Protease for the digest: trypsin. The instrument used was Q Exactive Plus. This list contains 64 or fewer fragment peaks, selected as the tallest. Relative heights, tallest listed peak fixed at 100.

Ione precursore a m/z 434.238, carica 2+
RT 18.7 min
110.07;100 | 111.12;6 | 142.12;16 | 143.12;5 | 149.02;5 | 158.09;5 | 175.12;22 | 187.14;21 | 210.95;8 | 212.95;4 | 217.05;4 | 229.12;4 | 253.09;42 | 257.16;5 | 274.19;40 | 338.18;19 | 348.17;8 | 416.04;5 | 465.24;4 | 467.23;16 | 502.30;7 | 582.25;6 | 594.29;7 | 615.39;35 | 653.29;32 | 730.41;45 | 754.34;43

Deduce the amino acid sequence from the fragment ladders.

Taking the precursor at m/z 434.238 with its charge of 2+, we get a neutral mass of 866.461 Da.

y series, C-terminal end first, starting from the mass of water plus a proton (19.018):
y1 175.12: +156.10 = R
y2 274.19: +99.07 = V
y4 502.30: +228.11 = possibly D + L/I, or E + V, or M + P (order not shown)
y5 615.39: +113.09 = L/I
y6 730.41: +115.02 = D
Gap between the last y ion and the whole peptide (MH+): 137.06 = H

b series (read from the N-terminus; start 1.007, a proton):
b2 253.09: +252.08 = possibly D + H (order not shown)
b 594.29: +341.20 = residues left unassigned
The gap from the last b ion to the whole peptide (MH+, less water) is 255.17, which corresponds to possibly R + V (order not shown)

What the steps support is HDL{228.11}VR; they leave the rest open. Each L may be isoleucine.

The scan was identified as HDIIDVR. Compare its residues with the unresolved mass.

228.11: ID, 228.111 by calculation
Total: 866.461 Da calculated, 866.461 Da from the precursor.

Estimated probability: 98%
Fragment matches: 110.07 -> imm. H | 158.09 -> y1-NH3 | 175.12 -> y1 | 229.12 -> internal DI | 253.09 -> b2 | 257.16 -> y2-NH3 | 274.19 -> y2 | 338.18 -> a3 | 348.17 -> b3-H2O | 502.30 -> y4 | 594.29 -> b5 | 615.39 -> y5 | 730.41 -> y6